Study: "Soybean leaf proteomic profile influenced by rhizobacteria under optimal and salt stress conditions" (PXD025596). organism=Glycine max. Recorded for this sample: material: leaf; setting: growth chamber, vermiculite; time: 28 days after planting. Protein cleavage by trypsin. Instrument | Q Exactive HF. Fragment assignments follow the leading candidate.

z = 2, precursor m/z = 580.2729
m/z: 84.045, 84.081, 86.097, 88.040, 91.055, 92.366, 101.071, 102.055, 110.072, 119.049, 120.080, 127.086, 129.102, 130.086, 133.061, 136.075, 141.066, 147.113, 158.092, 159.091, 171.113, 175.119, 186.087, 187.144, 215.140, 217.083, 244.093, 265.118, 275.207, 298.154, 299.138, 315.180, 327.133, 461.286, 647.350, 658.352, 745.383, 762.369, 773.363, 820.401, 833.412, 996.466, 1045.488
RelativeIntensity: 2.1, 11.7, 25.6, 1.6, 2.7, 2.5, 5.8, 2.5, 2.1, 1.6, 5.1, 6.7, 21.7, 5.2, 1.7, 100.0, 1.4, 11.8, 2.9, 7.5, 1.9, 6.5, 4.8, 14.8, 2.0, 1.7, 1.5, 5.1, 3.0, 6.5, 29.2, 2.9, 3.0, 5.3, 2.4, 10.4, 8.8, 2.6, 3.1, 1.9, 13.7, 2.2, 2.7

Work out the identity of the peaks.
y1 +K 147.113
y2 +K 275.207
y3 +W 461.286
y5 +GE 647.350
y6 +D 762.369
y7 +A 833.412
b2 +YY 327.133
y1-H2O 129.102
y1-NH3 130.086
a2 299.138
ADG internal 244.093
WK internal 315.180
Imm-E-H2O 84.045
Imm-K-NH3 84.081
Imm-D 88.040
Imm-E 102.055
Imm-Y 136.075
Imm-W 159.091

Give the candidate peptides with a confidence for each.
* YYADGEWKK (0.99)

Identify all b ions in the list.
b2.

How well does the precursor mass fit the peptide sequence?
The computed m/z is 580.2746; the error is therefore -2.9 ppm.

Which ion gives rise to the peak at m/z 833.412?
The peak at m/z 833.412 is y7: the last 7 residues (ADGEWKK), charge 1+.